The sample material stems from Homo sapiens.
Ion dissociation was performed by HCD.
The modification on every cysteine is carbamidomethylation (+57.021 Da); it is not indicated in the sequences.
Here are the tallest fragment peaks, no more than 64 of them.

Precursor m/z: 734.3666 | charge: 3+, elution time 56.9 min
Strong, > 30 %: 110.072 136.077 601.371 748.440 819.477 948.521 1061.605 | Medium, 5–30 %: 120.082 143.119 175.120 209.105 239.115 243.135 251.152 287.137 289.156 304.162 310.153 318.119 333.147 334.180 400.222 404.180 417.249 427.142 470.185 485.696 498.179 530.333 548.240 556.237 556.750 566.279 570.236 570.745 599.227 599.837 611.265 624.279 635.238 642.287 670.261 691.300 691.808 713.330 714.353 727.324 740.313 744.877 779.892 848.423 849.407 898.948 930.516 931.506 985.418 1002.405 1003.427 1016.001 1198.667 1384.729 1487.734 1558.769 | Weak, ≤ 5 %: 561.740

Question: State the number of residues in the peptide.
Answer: 19 amino acid residues.

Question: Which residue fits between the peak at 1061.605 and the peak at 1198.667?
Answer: The gap is 137.062, which matches histidine (H), residue mass 137.059.

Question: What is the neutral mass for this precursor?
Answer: By the relation M = (m/z − 1.00728) × 3, M is 2200.078 Da.

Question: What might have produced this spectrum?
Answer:
1. LYATHACGEHLEAFALLER 99%

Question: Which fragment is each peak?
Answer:
948.521: y8
819.477: y7
110.072: immonium H
136.077: immonium Y
1061.605: y9
748.440: y6
601.371: y5
175.120: y1
1003.427: b9
530.333: y4
1198.667: y10
417.249: y3
120.082: immonium F
930.516: y8-H2O
209.105: int(HA)
239.115: int(TH)
243.135: int(LE)
310.153: int(ATH)
599.837: y10^2+
251.152: int(HL)
304.162: y2
1384.729: y12
400.222: y3-NH3
287.137: y2-NH3
470.185: int(THAC)
985.418: b9-H2O

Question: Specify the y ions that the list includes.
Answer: y1, y2, y3, y4, y5, y6, y7, y8, y9, y10 and y12.

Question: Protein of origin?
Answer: Tyrosine 3-monooxygenase (TH, P07101), residues 273 to 291.

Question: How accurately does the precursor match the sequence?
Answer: That is an error of +2.0 ppm, since the calculated m/z is 734.3651.